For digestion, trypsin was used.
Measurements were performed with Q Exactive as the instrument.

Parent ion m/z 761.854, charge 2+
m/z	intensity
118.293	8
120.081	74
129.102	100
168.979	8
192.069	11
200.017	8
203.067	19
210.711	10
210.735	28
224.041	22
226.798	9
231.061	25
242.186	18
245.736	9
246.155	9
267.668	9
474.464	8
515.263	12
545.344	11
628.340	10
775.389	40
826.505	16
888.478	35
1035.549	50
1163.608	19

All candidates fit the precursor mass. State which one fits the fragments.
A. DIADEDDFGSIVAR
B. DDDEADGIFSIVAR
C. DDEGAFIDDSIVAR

Answer: C
Matched fragment ions of the b and y series: 2 for A, 3 for B and 7 for C.

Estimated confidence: 99%
Assignments: imm F (120.081), y9 (1035.549), y7 (775.389), y8 (888.478), b2 (231.061), y11 (1163.608), a2 (203.067), y5 (545.344), y2 (246.155)